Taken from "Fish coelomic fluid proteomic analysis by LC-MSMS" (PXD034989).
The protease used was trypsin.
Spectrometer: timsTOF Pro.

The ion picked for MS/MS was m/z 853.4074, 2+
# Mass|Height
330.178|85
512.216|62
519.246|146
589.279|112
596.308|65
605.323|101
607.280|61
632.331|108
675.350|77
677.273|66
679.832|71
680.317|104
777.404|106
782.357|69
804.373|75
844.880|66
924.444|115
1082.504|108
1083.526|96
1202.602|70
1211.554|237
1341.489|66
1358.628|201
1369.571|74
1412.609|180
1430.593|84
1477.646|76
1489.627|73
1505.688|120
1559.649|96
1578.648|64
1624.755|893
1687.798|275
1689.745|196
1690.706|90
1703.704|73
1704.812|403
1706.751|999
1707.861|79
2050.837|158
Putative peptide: ISFFEGTM(+15.99)TANSGSIK
Estimated confidence: fairly confident
Also possible: nothing close
Elemental formula: C74H116N18O26S; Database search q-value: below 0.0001; Precursor neutral mass: 1704.800 Da
Peak identities: 605.32: y6+; 777.40: y8+; 924.44: y9+; 1082.50: y11+; 1211.55: y12+; 1358.63: y13+; 1505.69: y14+; 782.36: b7+; 330.18: b3-H2O+; 844.88: p-NH3++